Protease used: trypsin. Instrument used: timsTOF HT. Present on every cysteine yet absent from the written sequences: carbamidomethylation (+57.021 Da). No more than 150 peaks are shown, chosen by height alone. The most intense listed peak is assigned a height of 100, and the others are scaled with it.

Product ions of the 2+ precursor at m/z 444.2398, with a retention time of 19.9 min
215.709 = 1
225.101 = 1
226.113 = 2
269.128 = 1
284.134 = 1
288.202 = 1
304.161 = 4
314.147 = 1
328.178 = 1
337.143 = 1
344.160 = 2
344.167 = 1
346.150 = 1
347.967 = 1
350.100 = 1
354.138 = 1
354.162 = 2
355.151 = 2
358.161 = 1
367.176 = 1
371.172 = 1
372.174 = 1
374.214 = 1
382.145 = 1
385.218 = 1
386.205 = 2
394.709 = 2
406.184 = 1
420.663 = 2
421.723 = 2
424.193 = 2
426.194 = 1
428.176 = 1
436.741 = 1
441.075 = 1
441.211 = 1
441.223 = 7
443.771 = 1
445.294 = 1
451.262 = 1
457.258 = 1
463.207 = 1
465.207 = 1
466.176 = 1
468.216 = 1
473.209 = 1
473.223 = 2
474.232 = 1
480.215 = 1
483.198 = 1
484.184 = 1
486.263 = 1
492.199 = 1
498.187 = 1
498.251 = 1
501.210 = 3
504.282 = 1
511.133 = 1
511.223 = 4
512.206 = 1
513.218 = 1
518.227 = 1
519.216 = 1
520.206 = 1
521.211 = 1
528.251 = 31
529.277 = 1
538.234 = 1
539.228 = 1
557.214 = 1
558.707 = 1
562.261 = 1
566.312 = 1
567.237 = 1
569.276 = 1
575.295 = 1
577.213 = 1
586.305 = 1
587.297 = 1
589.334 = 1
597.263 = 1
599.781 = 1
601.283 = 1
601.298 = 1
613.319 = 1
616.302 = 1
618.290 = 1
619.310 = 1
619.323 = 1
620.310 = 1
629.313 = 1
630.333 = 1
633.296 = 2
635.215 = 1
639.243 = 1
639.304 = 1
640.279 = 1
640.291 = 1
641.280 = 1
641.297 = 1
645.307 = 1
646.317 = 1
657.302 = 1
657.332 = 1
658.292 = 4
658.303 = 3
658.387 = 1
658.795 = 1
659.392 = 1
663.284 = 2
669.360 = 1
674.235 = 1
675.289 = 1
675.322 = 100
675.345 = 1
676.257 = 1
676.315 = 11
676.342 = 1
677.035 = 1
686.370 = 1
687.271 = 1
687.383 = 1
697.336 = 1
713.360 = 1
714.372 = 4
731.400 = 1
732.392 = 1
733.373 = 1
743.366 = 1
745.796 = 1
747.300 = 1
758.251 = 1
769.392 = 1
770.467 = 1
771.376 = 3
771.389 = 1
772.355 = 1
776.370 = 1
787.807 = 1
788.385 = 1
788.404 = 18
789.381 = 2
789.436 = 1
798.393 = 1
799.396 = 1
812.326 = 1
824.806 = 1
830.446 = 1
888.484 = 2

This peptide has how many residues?
A total of 7 residues.

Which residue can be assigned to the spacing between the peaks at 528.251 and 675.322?
Peak-to-peak difference 147.071; matches phenylalanine (F), residue mass 147.068.

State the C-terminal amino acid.
R (arginine).

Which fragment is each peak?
[(304.161, "y2 +ER"), (441.223, "y3 +H"), (528.251, "y4 +S"), (675.322, "y5 +F"), (788.404, "y6 +I"), (394.709, "y6^2+"), (713.360, "b6"), (424.193, "y3-NH3"), (511.223, "y4-NH3"), (657.302, "y5-H2O"), (658.292, "y5-NH3"), (771.376, "y6-NH3"), (566.312, "b5-H2O"), (354.138, "SHE internal"), (501.210, "FSHE internal")]

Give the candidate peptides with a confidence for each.
* VIFSHER 99%

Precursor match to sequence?
Error -1.2 ppm vs. calculated m/z 444.2403.